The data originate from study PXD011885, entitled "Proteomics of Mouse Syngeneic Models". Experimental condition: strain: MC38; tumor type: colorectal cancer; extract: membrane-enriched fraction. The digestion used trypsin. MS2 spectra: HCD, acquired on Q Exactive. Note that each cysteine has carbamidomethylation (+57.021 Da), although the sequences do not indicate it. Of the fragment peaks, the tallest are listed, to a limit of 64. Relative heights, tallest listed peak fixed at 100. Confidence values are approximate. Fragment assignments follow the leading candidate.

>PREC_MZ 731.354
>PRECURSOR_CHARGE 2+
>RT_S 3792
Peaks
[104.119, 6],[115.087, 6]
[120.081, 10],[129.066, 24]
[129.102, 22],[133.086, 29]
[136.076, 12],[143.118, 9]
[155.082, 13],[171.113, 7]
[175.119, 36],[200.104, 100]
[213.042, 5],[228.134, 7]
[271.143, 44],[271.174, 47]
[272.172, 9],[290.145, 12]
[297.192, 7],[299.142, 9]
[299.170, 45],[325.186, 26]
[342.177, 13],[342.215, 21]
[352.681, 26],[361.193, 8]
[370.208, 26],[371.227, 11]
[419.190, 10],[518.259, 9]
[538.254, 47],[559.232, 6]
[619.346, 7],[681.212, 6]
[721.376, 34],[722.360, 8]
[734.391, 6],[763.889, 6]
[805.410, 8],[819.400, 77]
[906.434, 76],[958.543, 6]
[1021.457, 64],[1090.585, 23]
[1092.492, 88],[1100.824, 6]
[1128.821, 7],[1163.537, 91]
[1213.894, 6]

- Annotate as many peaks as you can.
  175.119: y1 +R
290.145: y2 +D
419.190: y3 +E
518.259: y4 +V
819.400: y7 +PGF
906.434: y8 +S
1021.457: y9 +D
1092.492: y10 +A
1163.537: y11 +A
129.066: b2 +AG
200.104: b3 +A
299.170: b4 +V
370.208: b5 +A
342.215: a5
143.118: int. AV-CO
155.082: int. PG
171.113: int. AV
228.134: int. GAV
120.081: imm(F)

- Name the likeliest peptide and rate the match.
  AGAVAADSPGFVEDR
ID confidence: very strong

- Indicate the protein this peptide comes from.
  Complex I assembly factor TIMMDC1, mitochondrial (Timmdc1, Q8BUY5), residues 25 to 39.

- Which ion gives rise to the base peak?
  m/z 200.104 is b3: the first 3 residues (AGA), charge 1+.